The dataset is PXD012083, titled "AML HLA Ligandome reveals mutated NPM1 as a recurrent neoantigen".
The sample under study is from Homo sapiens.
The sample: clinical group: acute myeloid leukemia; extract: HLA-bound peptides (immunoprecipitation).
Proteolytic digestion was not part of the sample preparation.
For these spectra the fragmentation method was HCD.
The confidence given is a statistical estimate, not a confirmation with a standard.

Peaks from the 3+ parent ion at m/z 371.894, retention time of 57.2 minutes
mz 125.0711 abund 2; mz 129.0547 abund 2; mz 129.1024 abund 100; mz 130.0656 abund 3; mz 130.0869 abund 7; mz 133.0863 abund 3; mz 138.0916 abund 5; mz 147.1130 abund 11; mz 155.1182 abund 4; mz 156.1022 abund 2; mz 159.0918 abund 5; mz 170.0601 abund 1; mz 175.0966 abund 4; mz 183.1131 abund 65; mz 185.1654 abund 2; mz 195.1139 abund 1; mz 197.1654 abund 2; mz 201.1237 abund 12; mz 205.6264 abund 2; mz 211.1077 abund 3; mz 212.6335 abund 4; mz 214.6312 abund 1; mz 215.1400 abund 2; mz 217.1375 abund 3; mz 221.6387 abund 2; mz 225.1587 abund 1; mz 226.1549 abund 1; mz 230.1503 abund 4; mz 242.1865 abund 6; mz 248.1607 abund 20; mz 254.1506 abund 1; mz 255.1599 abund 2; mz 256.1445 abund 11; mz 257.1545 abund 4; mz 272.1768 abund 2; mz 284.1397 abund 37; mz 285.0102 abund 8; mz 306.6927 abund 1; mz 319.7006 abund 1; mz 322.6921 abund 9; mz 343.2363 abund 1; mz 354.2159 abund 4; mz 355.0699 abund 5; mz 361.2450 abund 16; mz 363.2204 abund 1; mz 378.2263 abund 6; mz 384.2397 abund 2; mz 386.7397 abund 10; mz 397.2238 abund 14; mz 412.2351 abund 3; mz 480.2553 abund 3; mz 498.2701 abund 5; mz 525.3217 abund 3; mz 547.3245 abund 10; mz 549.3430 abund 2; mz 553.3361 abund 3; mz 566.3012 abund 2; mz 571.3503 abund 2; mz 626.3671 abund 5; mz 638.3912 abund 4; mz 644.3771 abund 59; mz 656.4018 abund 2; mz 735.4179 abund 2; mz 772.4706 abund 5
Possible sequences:
1) EVIKPWITK, probability 99%
PTMs: none
Molecular formula: C54H88N12O13
Backbone bonds with an ion: 6 of 8
Source protein: Serine/arginine repetitive matrix protein 1 (SRRM1, Q8IYB3)
Taxon: Homo sapiens
Order not shown by the fragments: E1-I3
Assigned peaks:
mz 125.0711 abund 2 (unknown); mz 129.0547 abund 2 (unknown); mz 129.1024 abund 100 (y1-H2O); mz 130.0656 abund 3 (unknown); mz 130.0869 abund 7 (y1-NH3); mz 133.0863 abund 3 (unknown); mz 138.0916 abund 5 (unknown); mz 147.1130 abund 11 (y1); mz 155.1182 abund 4 (unknown); mz 156.1022 abund 2 (unknown); mz 159.0918 abund 5 (immonium W); mz 170.0601 abund 1 (unknown); mz 175.0966 abund 4 (unknown); mz 183.1131 abund 65 (unknown); mz 185.1654 abund 2 (unknown); mz 195.1139 abund 1 (unknown); mz 197.1654 abund 2 (unknown); mz 201.1237 abund 12 (a2); mz 205.6264 abund 2 (unknown); mz 211.1077 abund 3 (b2-H2O); mz 212.6335 abund 4 (unknown); mz 214.6312 abund 1 (unknown); mz 215.1400 abund 2 (unknown); mz 217.1375 abund 3 (unknown); mz 221.6387 abund 2 (unknown); mz 225.1587 abund 1 (unknown); mz 226.1549 abund 1 (unknown); mz 230.1503 abund 4 (y2-H2O); mz 242.1865 abund 6 (unknown); mz 248.1607 abund 20 (y2); mz 254.1506 abund 1 (unknown); mz 255.1599 abund 2 (unknown); mz 256.1445 abund 11 (unknown); mz 257.1545 abund 4 (unknown); mz 272.1768 abund 2 (unknown); mz 284.1397 abund 37 (unknown); mz 285.0102 abund 8 (unknown); mz 306.6927 abund 1 (unknown); mz 319.7006 abund 1 (unknown); mz 322.6921 abund 9 (y5++); mz 343.2363 abund 1 (y3-H2O); mz 354.2159 abund 4 (unknown); mz 355.0699 abund 5 (unknown); mz 361.2450 abund 16 (y3); mz 363.2204 abund 1 (unknown); mz 378.2263 abund 6 (y6-NH3++); mz 384.2397 abund 2 (unknown); mz 386.7397 abund 10 (y6++); mz 397.2238 abund 14 (internal-PWI); mz 412.2351 abund 3 (internal-KPW); mz 480.2553 abund 3 (unknown); mz 498.2701 abund 5 (internal-PWIT); mz 525.3217 abund 3 (internal-IKPW); mz 547.3245 abund 10 (y4); mz 549.3430 abund 2 (b5-H2O); mz 553.3361 abund 3 (unknown); mz 566.3012 abund 2 (unknown); mz 571.3503 abund 2 (unknown); mz 626.3671 abund 5 (y5-H2O); mz 638.3912 abund 4 (unknown); mz 644.3771 abund 59 (y5); mz 656.4018 abund 2 (unknown); mz 735.4179 abund 2 (b6-H2O); mz 772.4706 abund 5 (y6)